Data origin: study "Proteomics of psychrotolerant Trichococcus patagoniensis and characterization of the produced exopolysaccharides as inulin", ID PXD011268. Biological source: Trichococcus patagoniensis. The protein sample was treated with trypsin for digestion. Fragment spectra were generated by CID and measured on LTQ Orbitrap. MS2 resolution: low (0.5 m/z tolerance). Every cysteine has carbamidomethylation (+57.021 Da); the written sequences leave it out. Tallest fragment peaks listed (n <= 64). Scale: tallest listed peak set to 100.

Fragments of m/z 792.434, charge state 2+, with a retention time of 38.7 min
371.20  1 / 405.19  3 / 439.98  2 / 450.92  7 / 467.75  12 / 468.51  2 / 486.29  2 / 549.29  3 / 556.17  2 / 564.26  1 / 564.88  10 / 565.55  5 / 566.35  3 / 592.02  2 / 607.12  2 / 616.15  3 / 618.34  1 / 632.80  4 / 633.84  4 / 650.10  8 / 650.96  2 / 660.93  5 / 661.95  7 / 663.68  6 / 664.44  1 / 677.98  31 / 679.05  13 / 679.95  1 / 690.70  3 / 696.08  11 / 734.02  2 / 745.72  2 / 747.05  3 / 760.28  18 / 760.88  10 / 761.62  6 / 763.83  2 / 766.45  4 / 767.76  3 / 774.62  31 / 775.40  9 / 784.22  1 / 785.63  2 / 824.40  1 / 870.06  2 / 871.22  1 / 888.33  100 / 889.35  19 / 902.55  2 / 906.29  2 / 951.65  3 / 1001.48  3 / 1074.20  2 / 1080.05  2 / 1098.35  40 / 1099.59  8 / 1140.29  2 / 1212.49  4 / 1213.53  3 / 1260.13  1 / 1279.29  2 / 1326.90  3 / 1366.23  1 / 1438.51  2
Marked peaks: {"467.75": "b(4)-H2O", "564.88": "b(5)-H2O or y(5)", "663.68": "y(12)++", "677.98": "y(6)", "696.08": "b(6)", "888.33": "y(8)", "889.35": "y(8) isotope", "906.29": "b(8)", "1098.35": "y(10)", "1212.49": "y(11)", "1213.53": "y(11) isotope", "1279.29": "b(11)"}
Shortlist:
1) EQNNPIPILM[+15.9949]LSAK	99%
PTMs: oxidation on M10 | Formula: C69H118N18O22S | Monoisotopic mass: 1582.8389 Da | Bonds covered: 6 of 13 | Protein match: DNA-binding response OmpR family regulator (C8U37_1136, A0A2T5IID4) | Protein positions: 70-83 | Order not fixed by the main ion series: E1-Q2, P5-I6, P7-I8, L9-L11, S12-K14